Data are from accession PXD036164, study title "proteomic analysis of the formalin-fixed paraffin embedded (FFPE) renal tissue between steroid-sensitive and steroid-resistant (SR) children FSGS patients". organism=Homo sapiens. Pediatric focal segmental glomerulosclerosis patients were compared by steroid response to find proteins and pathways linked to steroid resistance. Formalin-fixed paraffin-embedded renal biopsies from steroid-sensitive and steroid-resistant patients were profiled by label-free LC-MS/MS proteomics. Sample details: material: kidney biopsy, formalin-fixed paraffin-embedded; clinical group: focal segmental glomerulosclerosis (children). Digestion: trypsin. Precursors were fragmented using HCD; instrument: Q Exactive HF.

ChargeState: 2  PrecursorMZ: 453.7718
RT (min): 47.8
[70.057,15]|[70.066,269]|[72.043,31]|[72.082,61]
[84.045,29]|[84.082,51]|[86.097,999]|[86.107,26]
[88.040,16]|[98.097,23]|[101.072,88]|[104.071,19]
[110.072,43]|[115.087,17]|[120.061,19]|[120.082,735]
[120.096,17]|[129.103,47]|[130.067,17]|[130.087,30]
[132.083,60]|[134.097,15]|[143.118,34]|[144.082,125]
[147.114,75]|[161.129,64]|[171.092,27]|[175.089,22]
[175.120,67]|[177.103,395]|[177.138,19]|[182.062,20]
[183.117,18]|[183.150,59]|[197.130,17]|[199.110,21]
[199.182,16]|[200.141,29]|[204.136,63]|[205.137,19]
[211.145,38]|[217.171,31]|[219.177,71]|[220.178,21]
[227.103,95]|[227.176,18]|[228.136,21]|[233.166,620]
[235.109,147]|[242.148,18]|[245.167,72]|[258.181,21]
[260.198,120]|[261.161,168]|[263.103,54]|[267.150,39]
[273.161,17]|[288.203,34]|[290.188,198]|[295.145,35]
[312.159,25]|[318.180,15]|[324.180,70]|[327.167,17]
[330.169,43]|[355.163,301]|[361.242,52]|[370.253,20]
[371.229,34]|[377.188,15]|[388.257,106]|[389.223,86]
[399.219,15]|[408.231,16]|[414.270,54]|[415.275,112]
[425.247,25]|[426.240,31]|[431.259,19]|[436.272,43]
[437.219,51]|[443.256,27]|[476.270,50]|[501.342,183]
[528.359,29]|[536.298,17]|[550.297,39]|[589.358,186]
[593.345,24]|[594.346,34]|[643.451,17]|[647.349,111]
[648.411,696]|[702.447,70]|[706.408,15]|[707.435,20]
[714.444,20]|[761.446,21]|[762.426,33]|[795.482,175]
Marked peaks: 84.08 -> imm(K-NH3), 86.10 -> imm(L/I), 88.04 -> imm(D), 120.08 -> imm(F), 129.10 -> y(1)-H2O, 130.09 -> y(1)-NH3, 147.11 -> y(1), 177.10 -> a(1), 260.20 -> y(2), 290.19 -> a(2), 312.16 -> internal LDT-H2O, 318.18 -> b(2), 330.17 -> internal LDT, 361.24 -> y(3), 431.26 -> b(3), 476.27 -> y(4), 589.36 -> y(5), 647.35 -> b(5), 702.45 -> y(6)
Rank 1: [+57.0215]-FLLDTLK
Chance of being right: 75%
Next best: none